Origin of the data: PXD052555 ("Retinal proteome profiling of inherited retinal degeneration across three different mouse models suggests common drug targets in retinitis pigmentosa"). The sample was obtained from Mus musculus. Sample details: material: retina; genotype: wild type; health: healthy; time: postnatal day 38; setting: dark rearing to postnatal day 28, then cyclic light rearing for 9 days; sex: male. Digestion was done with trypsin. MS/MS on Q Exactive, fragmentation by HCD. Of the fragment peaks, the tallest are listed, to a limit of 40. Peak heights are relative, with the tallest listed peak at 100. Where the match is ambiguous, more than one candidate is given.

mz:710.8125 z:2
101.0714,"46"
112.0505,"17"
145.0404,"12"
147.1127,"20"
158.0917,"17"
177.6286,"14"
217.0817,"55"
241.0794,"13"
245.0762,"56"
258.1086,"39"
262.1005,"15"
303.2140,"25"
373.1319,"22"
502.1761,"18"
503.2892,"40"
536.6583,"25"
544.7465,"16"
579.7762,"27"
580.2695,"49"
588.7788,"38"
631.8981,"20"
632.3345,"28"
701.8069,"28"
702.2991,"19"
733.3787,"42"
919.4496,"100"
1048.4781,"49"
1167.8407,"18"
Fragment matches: y1 +K (147.1127), y2 +R (303.2140), y4 +AE (503.2892), y5 +E (632.3345), y6 +T (733.3787), y8 +GE (919.4496), y9 +E (1048.4781), y10²⁺ +Q (588.7788), b2 +DE (245.0762), b3 +Q (373.1319), b4 +E (502.1761), y10-H2O²⁺ (579.7762), y10-NH3²⁺ (580.2695), a2 (217.0817), parent-H2O²⁺ (701.8069), parent-NH3²⁺ (702.2991), EQ internal (258.1086), Imm-Q (101.0714)
Peptide call: DEQEGETEAERK
Chance of being right: 0.99
Molecular formula: C55H89N17O27
Precursor mass error: -0.7 ppm
Bonds covered: 8 of 11
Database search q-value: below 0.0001
From protein: Sodium/potassium/calcium exchanger 1 (Slc24a1, Q91WD8)
Residues: 738-749
Observed mass: 1419.610 Da
Order not fixed by the main ion series: D1-E2, G5-E6, A9-E10